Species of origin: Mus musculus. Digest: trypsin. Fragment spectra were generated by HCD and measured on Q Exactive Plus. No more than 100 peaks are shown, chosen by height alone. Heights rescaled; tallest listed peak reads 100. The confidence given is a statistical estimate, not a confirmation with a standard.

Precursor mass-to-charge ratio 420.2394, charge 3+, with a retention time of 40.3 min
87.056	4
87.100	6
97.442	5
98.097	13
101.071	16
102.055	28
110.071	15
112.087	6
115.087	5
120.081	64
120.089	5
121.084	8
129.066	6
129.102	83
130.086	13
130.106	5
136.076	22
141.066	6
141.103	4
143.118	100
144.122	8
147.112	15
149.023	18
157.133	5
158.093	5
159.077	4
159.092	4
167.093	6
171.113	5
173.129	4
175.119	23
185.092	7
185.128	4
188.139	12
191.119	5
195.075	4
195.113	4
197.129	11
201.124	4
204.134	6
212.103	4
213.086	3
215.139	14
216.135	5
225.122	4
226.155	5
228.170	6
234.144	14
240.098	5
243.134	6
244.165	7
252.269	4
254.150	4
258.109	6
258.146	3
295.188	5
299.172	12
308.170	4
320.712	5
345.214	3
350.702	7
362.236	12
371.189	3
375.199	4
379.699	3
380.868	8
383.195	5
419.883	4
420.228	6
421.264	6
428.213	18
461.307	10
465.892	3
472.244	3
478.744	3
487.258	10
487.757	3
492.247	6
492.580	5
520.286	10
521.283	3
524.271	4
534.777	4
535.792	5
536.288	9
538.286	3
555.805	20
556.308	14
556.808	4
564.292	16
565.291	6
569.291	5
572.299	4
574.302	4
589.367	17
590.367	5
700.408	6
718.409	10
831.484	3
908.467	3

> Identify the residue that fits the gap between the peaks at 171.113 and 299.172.
It works out to 128.059, which fits glutamine (Q) (residue mass 128.059).

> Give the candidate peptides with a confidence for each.
[+57.0215]-LQELEGAVKSK (90%)

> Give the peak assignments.
147.112 is y1, 234.144 is y2, 362.236 is y3, 461.307 is y4, 589.367 is y6, 295.188 is y6++, 718.409 is y7, 831.484 is y8, 171.113 is b1, 299.172 is b2, 428.213 is b3, 129.102 is y1-H2O, 130.086 is y1-NH3, 216.135 is y2-H2O, 345.214 is y3-NH3, 700.408 is y7-H2O, 350.702 is y7-H2O++, 535.792 is y10-H2O++, 536.288 is y10-NH3++, 524.271 is b4-NH3, 143.118 is a1, 240.098 is int EGA-H2O, 258.109 is int EGA, 371.189 is int QEL, 101.071 is immonium Q, 102.055 is immonium E, 130.106 is y1-H2O M+1, 144.122 is a1 M+1, 590.367 is y6 M+1